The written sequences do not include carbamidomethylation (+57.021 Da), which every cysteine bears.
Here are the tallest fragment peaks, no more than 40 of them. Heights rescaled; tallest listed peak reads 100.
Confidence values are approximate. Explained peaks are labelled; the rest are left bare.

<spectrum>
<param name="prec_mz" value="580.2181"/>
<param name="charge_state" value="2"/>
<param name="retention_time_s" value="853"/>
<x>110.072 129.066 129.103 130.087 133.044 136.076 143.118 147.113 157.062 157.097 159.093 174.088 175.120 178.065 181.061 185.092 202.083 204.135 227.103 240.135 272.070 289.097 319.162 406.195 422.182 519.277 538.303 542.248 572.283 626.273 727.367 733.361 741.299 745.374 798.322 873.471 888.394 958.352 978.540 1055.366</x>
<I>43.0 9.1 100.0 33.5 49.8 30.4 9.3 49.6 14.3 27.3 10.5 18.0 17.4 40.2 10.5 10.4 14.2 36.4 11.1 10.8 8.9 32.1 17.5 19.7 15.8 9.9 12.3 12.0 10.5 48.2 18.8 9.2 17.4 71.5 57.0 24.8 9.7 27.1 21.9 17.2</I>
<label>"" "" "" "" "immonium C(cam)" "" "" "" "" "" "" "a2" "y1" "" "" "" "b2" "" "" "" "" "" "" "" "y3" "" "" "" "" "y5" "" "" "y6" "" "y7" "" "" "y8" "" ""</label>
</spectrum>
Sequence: NSCGDGFCSR (99%)
PTMs: only the fixed ones | Molecular formula: C43H66N16O18S2 | Share of listed intensity explained: 26% | Bond coverage: 6 of 9

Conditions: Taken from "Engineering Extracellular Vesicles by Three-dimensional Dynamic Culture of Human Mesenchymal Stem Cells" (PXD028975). This sample is of Homo sapiens origin. Peptides were generated by digestion with trypsin. Spectra were acquired on Q Exactive HF.